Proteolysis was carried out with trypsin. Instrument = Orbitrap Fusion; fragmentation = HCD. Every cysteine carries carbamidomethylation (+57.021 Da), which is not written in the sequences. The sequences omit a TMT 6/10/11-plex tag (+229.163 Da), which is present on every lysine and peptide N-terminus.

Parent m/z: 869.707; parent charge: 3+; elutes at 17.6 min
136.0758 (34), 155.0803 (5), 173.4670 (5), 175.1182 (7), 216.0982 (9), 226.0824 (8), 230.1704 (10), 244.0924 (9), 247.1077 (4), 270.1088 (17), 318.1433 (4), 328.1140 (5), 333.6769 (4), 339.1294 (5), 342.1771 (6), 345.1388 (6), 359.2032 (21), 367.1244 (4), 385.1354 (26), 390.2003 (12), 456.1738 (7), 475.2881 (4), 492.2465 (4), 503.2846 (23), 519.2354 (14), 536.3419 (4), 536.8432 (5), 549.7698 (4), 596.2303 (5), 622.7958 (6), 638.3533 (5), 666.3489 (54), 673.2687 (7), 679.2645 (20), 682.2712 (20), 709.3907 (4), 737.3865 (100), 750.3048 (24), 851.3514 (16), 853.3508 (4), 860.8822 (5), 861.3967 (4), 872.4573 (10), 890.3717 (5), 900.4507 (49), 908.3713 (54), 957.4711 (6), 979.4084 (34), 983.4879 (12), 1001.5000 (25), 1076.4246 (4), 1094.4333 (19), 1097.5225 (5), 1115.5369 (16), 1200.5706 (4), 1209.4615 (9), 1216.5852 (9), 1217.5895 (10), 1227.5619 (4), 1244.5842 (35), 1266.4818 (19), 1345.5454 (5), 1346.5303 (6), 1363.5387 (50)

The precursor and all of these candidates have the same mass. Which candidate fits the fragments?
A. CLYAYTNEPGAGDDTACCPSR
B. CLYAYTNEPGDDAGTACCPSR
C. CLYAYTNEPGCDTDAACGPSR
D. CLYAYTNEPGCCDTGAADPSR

B. The counts of b and y ions that match are 18 for A, 21 for B, 14 for C and 14 for D.

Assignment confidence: very high
Explained peaks: imm(Y) (136.0758), internal-PG (155.0803), y1 (175.1182), internal-TN (216.0982), internal-NE-H2O (226.0824), cleaved tag (230.1704), internal-NE (244.0924), internal-PGD (270.1088), y3-NH3 (342.1771), internal-TNE (345.1388), y3 (359.2032), internal-PGDD (385.1354), b1 (390.2003), internal-PGDDA (456.1738), a2 (475.2881), b2 (503.2846), y4 (519.2354), y11-H2O++ (596.2303), a3 (638.3533), b3 (666.3489), y13-H2O++ (673.2687), y5 (679.2645), y13++ (682.2712), a4 (709.3907), b4 (737.3865), y6 (750.3048), y7 (851.3514), a5 (872.4573), b5 (900.4507), y8 (908.3713), y9 (979.4084), b6-H2O (983.4879), b6 (1001.5000), y10-H2O (1076.4246), y10 (1094.4333), b7-H2O (1097.5225), b7 (1115.5369), y11 (1209.4615), a8 (1216.5852), a8 M+1 (1217.5895), b8-NH3 (1227.5619), b8 (1244.5842), y12 (1266.4818), y13 (1363.5387)